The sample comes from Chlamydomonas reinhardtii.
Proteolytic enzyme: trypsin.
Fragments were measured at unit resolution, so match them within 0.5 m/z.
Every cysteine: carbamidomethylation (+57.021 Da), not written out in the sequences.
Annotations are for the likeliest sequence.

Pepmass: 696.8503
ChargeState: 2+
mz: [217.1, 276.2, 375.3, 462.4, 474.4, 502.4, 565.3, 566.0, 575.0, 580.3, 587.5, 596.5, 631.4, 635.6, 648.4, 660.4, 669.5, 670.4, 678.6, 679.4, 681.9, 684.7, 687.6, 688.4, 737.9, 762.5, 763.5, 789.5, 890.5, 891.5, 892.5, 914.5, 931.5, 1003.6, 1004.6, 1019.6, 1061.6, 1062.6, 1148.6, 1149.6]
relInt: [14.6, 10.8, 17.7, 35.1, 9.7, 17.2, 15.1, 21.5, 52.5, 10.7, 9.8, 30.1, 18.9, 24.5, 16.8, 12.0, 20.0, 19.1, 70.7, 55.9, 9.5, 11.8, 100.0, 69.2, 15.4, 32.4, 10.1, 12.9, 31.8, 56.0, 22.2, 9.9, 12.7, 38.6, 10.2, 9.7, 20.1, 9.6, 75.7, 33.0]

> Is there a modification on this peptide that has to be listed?
No, nothing to report.

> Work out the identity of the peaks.
prec-H2O++ (687.6) | y10 (1148.6) | y7 (891.5) | y10++ (575.0) | y4 (462.4) | y10 isotope (1149.6) | y6 (762.5) | y7 isotope (892.5) | y10-H2O++ (566.0) | y9 (1061.6) | y3 (375.3) | b5 (502.4) | y5 (648.4) | a2 (217.1) | b8 (931.5) | y2 (276.2) | y8 (1004.6) | y6 isotope (763.5) | b8-NH3 (914.5) | a5 (474.4) | y9 isotope (1062.6)

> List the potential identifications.
MISGLENWSVTR
Confidence: secure, 99%
Competing matches: none in contention